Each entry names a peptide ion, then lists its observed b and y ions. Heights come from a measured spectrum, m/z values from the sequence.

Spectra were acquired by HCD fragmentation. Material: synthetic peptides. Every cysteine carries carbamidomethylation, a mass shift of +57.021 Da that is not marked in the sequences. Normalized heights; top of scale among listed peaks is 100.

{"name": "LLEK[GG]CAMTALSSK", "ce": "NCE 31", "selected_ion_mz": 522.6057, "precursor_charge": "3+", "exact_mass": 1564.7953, "peaks": [[147.113, 10, "y1"], [227.175, 45, "b2"], [234.145, 19, "y2"], [299.682, 1, "b4^2+"], [303.676, 4, "y6^2+"], [321.177, 41, "y3"], [356.218, 6, "b3"], [369.197, 3, "y7^2+"], [415.215, 3, "b6^2+"], [434.261, 31, "y4"], [484.731, 2, "y9^2+"], [505.298, 44, "y5"], [531.260, 2, "b8^2+"], [598.356, 4, "b4"], [605.800, 22, "y10^2+"], [606.346, 100, "y6"], [670.321, 16, "y11^2+"], [726.863, 19, "y12^2+"], [737.386, 43, "y7"], [758.387, 3, "b5"], [808.423, 25, "y8"], [829.424, 14, "b6"], [960.464, 4, "b7"], [968.454, 29, "y9"]]}

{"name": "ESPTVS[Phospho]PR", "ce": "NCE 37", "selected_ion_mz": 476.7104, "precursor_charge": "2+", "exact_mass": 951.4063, "peaks": [[175.119, 39, "y1"], [217.082, 4, "b2"], [272.172, 100, "y2"], [368.673, 19, "y6^2+"], [439.170, 13, "y3"], [538.238, 4, "y4"], [639.286, 16, "y5"]]}

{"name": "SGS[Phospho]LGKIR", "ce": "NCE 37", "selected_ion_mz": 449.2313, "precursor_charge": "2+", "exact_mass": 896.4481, "peaks": [[145.061, 8, "b2"], [175.119, 30, "y1"], [237.163, 4, "y4^2+"], [288.203, 20, "y2"], [293.705, 5, "y5^2+"], [312.059, 3, "b3"], [416.298, 19, "y3"], [473.319, 100, "y4"], [586.404, 36, "y5"]]}

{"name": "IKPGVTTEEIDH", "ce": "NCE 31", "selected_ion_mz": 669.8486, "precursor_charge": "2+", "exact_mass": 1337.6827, "peaks": [[156.077, 26, "y1"], [242.186, 21, "b2"], [271.104, 10, "y2"], [384.188, 3, "y3"], [513.230, 5, "y4"], [549.259, 100, "y10^2+"], [613.307, 18, "y11^2+"], [642.273, 5, "y5"], [743.321, 8, "y6"], [844.368, 21, "y7"], [943.437, 14, "y8"], [955.509, 1, "b9"], [1000.458, 12, "y9"], [1068.594, 1, "b10"], [1097.511, 86, "y10"], [1183.620, 4, "b11"]]}

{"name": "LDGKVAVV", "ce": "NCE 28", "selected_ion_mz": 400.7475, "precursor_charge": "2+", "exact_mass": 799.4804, "peaks": [[118.086, 88, "y1"], [217.155, 16, "y2"], [229.118, 15, "b2"], [286.140, 5, "b3"], [414.235, 8, "b4"], [513.303, 5, "b5"], [515.355, 6, "y5"], [584.340, 100, "b6"], [683.409, 41, "b7"]]}

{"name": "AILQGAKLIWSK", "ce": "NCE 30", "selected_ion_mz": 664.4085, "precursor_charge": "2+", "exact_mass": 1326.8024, "peaks": [[147.113, 14, "y1"], [185.128, 45, "b2"], [234.145, 31, "y2"], [298.213, 17, "b3"], [420.224, 30, "y3"], [426.271, 5, "b4"], [451.777, 2, "y8^2+"], [515.806, 23, "y9^2+"], [533.308, 10, "y4"], [554.330, 5, "b6"], [572.348, 100, "y10^2+"], [591.356, 1, "b11^2+"], [628.890, 10, "y11^2+"], [646.392, 10, "y5"], [682.425, 1, "b7"], [774.487, 10, "y6"], [795.509, 11, "b8"], [845.524, 9, "y7"], [902.546, 66, "y8"], [908.593, 18, "b9"], [1030.604, 29, "y9"], [1094.672, 9, "b10"], [1143.688, 31, "y10"], [1181.704, 5, "b11"]]}